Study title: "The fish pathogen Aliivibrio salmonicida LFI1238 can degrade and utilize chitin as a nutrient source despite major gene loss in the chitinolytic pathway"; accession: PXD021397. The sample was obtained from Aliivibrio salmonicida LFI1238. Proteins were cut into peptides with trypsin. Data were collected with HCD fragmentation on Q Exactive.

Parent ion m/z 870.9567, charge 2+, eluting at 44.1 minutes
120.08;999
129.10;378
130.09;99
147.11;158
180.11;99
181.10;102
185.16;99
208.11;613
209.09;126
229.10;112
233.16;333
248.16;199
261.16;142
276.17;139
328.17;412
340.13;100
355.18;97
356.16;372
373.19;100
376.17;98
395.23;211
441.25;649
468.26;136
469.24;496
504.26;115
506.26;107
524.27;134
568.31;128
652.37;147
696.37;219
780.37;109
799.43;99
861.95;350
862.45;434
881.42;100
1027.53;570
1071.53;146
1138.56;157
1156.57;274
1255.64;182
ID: QPFLVEPMFKEFTK
ID confidence: very high
Close rivals: none found
Modifications: none | Formula: C84H125N17O21S | Calculated monoisotopic mass: 1739.8957 Da | Precursor mass error: +1.8 ppm | Explained intensity: 84% | Protein: Iron(III) ABC transporter, periplasmic iron-compound-binding protein (fbpA, B6EL20) | Residues: 32-45 | Taxon: Aliivibrio salmonicida | Observed mass: 1739.899 Da | Order not fixed by the main ion series: Q1-F3, P7-M8
Peak annotations:
ion	m/z
Imm-F	120.08
y1-H2O	129.10
y1-NH3	130.09
y1	147.11
b2-H2O	208.11
b2-NH3	209.09
int. PM	229.10
int. FL-CO	233.16
y2	248.16
int. FL	261.16
int. FK	276.17
b3-H2O	355.18
b3-NH3	356.16
b3	373.19
int. PMF	376.17
y3	395.23
b4-H2O	468.26
b4-NH3	469.24
int. PMFK	504.26
y4-H2O	506.26
y4	524.27
b5-NH3	568.31
y5	652.37
b6-H2O	696.37
int. PMFKEF	780.37
y6	799.43
p-H2O++	861.95
p-H2O++ 13C	862.45
y8	1027.53
b9-H2O	1071.53
y9-H2O	1138.56
y9	1156.57
y10	1255.64